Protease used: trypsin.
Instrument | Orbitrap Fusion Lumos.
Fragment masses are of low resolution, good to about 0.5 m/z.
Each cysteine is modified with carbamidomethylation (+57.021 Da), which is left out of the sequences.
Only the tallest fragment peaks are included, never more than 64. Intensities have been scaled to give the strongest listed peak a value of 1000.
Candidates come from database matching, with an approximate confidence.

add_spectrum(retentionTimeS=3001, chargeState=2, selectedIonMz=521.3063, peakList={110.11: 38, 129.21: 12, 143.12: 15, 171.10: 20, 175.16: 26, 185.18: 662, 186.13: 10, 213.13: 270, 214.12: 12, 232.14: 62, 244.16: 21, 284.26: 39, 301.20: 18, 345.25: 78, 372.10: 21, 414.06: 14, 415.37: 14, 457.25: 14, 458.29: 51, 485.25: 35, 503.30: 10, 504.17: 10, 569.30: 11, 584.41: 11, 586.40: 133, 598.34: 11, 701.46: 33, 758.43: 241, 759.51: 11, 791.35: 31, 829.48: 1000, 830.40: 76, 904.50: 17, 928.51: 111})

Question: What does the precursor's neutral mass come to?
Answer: 1040.598 Da, calculated as (m/z − 1.00728) × 2.

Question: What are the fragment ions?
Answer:
- 175.16: y1
- 185.18: a2
- 213.13: b2
- 232.14: y2
- 284.26: b3
- 345.25: y3
- 458.29: y4
- 586.40: y5
- 701.46: y6
- 758.43: y7
- 759.51: y7 iso1
- 829.48: y8
- 830.40: y8 iso1
- 928.51: y9

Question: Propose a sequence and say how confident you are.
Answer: IVAGDQIIGR 99%

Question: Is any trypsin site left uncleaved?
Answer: There are none.

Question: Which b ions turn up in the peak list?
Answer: b2 and b3.

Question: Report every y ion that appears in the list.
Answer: y1, y2, y3, y4, y5, y6, y7, y8 and y9.

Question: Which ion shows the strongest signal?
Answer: m/z 829.48 is due to y8, that is, the last 8 residues (AGDQIIGR), charge 1+.